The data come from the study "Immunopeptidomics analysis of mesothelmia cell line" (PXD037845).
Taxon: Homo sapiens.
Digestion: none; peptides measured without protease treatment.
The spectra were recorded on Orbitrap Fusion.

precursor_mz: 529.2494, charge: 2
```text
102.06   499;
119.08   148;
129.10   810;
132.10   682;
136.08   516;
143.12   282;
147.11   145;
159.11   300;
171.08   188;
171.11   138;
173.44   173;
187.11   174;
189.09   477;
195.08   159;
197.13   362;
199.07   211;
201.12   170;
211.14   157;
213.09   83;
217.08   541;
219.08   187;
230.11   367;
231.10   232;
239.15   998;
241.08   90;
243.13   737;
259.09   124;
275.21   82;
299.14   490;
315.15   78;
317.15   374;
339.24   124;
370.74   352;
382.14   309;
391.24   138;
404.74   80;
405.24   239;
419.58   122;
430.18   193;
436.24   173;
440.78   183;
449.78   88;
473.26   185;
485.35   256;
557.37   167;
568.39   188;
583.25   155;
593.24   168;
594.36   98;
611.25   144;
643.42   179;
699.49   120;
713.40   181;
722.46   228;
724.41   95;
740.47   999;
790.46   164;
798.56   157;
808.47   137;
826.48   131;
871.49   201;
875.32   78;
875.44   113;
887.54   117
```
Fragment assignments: [(132.10, "y1 +L"), (230.11, "b2 +TQ"), (317.15, "b3 +S"), (611.25, "b5 +MY"), (243.13, "y2-H2O"), (213.09, "b2-NH3"), (299.14, "b3-H2O"), (430.18, "b4-H2O"), (593.24, "b5-H2O"), (583.25, "a5"), (382.14, "int SMY"), (102.06, "immonium E"), (136.08, "immonium Y")]
Best match: TQSMYVSEL [0.98]
Modifications: none | Molecular formula: C45H72N10O17S | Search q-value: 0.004 | Protein: TNF receptor-associated factor 6 (TRAF6, Q9Y4K3) | Precursor neutral mass: 1056.484 Da | Order taken from the database: T1-Q2, M4-Y5, V6-E8